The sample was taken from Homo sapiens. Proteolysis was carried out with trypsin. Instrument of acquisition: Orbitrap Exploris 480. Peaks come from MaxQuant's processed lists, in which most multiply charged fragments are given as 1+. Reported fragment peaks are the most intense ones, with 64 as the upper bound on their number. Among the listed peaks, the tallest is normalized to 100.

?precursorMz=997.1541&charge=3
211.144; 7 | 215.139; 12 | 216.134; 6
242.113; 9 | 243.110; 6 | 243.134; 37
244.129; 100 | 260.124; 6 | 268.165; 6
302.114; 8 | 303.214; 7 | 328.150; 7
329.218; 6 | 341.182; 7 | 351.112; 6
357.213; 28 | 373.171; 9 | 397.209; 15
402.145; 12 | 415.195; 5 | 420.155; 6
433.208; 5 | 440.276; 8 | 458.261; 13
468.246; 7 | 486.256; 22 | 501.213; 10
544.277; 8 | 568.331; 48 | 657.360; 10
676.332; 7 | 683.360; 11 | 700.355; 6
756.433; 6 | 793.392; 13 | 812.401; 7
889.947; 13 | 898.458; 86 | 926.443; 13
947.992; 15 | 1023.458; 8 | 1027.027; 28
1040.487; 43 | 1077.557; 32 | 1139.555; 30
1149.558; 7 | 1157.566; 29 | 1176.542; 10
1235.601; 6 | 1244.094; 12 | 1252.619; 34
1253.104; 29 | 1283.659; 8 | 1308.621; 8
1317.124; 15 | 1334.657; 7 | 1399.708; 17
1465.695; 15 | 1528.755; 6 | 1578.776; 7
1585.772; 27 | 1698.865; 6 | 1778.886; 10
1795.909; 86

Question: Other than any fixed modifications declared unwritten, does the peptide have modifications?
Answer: Yes, this peptide carries oxidation to kynurenine on W6 and carbamidomethylation on C7.

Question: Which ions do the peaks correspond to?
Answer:
211.144	internal PI
215.139	internal LE-CO
216.134	a3
242.113	internal TGT-H2O
243.134	internal LE
244.129	b3
260.124	internal TGT
268.165	internal PIG
303.214	y2
329.218	a4
351.112	internal W(kyn)C(cam)
357.213	b4
397.209	internal PIGE
415.195	internal LEW(kyn)-H2O
420.155	internal C(cam)TGT
433.208	internal LEW(kyn)
440.276	y3
458.261	a5
468.246	b5-H2O
486.256	b5
544.277	internal PIGEF
568.331	y5
657.360	internal PIGEFL
676.332	b6
683.360	y6
700.355	y12++
793.392	y14++
812.401	y7
889.947	y16-NH3++
898.458	y16++
926.443	y8
947.992	y17++
1023.458	y9-NH3
1027.027	y19++
1040.487	y9
1077.557	y20++
1139.555	y10
1157.566	y21++
1176.542	b11-H2O
1244.094	y22-NH3++
1308.621	y23-NH3++
1317.124	y23++
1399.708	y12
1528.755	y13
1585.772	y14
1698.865	y15
1778.886	y16-NH3
1795.909	y16

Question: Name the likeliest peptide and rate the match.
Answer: SGVLEW(kyn)C(cam)TGTVPIGEFLVNNEDGAHKR - 90%